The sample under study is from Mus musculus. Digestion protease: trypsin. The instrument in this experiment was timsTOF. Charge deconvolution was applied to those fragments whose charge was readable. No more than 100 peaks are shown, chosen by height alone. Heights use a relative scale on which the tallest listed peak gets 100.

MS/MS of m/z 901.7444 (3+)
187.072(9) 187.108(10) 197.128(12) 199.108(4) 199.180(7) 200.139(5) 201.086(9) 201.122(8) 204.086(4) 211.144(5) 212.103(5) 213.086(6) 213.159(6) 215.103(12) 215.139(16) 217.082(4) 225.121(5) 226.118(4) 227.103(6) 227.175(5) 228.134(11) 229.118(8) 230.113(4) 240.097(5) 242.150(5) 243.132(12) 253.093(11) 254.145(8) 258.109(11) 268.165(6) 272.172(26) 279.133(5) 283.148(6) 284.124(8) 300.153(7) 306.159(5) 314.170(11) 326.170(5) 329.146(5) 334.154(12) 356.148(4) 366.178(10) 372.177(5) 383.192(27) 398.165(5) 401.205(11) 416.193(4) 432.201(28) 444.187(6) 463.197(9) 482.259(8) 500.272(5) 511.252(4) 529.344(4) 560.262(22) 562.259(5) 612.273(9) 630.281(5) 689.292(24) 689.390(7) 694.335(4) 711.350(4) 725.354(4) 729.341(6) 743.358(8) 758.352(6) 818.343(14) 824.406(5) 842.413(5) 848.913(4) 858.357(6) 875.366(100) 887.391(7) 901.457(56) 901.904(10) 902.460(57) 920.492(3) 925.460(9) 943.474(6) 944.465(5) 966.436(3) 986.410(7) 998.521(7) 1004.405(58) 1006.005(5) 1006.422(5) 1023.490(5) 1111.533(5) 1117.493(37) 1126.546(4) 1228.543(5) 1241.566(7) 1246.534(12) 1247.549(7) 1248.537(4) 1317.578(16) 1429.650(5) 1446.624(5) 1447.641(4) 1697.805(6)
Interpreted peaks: y7 (875.366); y8 (1004.405); y9 (1117.493); y3 (432.201); b4-H2O (383.192); y2 (272.172); y5 (689.292); y4 (560.262); y11 (1317.578); LT internal (215.139); y6 (818.343); LT-H2O internal (197.128); y10 (1246.534); b2 (215.103); EL internal (243.132); GGL internal (228.134); QE internal (258.109); b3 (314.170); b4 (401.205); a2 (187.108); b10-H2O (925.460); EG internal (187.072); EA internal (201.086); b5-H2O (482.259); LEG internal (300.153); y8-H2O (986.410); b10 (943.474); b8 (729.341); WQE internal (444.187); b9 (842.413); b11-H2O (1111.533); b5 (500.272); EL-H2O internal (225.121); QE-H2O internal (240.097); y12 (1446.624); ELE internal (372.177); b9-H2O (824.406); QEA internal (329.146); QE-CO internal (230.113); TWQ internal (416.193)
Sequence: VDVSVDGGLTWQEAELEGEEQC[Carbamidomethyl]PR, probability 99%
Chemical formula: C113H175N31O44S
Intensity explained: 57%
Cleavages seen: 18 of 23
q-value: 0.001
Protein match: Sulfite oxidase, mitochondrial (Suox, Q8R086)
Precursor neutral mass: 2702.211 Da